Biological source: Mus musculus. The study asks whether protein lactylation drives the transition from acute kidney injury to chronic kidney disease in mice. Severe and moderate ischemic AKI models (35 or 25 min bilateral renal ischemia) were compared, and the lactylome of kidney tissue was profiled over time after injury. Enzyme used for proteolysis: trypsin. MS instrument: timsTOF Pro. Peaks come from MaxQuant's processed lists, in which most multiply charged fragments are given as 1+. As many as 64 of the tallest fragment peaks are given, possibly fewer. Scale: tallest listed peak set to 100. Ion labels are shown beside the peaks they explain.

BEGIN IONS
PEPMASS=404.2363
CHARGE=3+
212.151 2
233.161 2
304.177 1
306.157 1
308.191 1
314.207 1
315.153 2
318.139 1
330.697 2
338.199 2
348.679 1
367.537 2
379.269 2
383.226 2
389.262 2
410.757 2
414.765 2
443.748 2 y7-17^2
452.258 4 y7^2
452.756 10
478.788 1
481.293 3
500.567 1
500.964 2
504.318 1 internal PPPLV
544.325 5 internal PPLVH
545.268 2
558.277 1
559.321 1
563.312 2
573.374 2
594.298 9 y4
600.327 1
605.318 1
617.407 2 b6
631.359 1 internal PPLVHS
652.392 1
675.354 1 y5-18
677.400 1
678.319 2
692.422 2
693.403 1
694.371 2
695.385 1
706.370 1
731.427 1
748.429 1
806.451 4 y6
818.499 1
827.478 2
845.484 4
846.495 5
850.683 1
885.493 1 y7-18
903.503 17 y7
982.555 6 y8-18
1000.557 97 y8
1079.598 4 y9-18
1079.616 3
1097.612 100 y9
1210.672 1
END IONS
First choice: IPPPLVHSK(hib)H
Estimated confidence: 0.90
Modified residues: hydroxyisobutyrylation on K9
Formula: C57H91N15O14
Calculated monoisotopic mass: 1209.6870 Da
Protein: Creatine kinase U-type, mitochondrial (Ckmt1, P30275)
Species: Mus musculus
Order not fixed by the main ion series: L5-V6, H7-H10